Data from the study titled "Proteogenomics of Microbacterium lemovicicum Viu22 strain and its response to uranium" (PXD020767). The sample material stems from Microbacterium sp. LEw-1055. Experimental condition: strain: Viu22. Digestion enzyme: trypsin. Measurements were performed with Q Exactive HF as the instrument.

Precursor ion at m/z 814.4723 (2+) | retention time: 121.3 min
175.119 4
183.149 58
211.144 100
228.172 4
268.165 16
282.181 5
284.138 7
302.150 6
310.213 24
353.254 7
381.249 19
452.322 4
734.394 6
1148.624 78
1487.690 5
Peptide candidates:
1. VAPLVPGFLPWYLR, probable, 90%
Modifications: none
Chemical formula: C83H122N18O16
Calculated monoisotopic mass: 1626.9286 Da
Explained intensity: 48%
Bond coverage: 5 of 13
Observed mass: 1626.930 Da
Residues whose order the peaks leave open: V1-P3, P6-L9, P10-L13
Annotated peaks: 1148.62: y9 | 310.21: PLV internal | 381.25: b4 | 268.17: b3 | 353.25: a4 | 734.39: y5 | 302.15: PGF internal | 282.18: APL internal | 175.12: y1